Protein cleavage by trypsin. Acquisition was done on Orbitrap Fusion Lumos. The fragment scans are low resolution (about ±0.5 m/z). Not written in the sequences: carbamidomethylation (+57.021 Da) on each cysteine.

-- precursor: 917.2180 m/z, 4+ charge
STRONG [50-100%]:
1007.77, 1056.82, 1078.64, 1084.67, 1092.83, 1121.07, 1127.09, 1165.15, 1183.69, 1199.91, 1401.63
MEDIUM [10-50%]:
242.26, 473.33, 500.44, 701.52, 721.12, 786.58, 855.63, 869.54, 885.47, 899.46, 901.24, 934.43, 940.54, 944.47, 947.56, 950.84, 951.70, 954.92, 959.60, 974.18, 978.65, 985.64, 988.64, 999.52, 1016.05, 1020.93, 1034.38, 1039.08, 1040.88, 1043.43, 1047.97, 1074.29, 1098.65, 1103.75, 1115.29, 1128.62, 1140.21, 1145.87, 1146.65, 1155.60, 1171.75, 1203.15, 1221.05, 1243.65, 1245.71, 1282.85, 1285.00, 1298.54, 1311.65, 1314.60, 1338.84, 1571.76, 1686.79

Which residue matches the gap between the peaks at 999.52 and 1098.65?
Between the peaks lies a gap of 99.13, matching valine (V), for which the residue mass is 99.07.

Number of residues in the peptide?
The peptide is 37 residues long.

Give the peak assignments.
* 940.54 = y8
* 1128.62 = y10 +GM
* 1243.65 = y11 +D
* 1314.60 = y12 +A
* 1401.63 = y13 +S
* 701.52 = y13^2
* 1571.76 = y15 +GI
* 786.58 = y15^2
* 1686.79 = y16 +D
* 1007.77 = y19^2 +LTI
* 1199.91 = y23^2
* 1285.00 = y25^2 +GI
* 885.47 = b10
* 999.52 = b11 +N
* 500.44 = b11^2
* 1098.65 = b12 +V
* 1155.60 = b13 +G
* 721.12 = b16^2 +IGD
* 934.43 = b20^2
* 1298.54 = b28^2
* 1039.08 = b22-H2O^2
* 1203.15 = b26-H2O^2
* 1047.97 = b22^2 or y20-H2O^2

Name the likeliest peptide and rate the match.
#1 LSDGGKAANANVGIGDIVLTIDGISADGMTHLEAQNK 99%

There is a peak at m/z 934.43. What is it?
It is b20^2 at m/z 934.43: the first 20 residues (LSDGGKAANANVGIGDIVLT), charge 2+.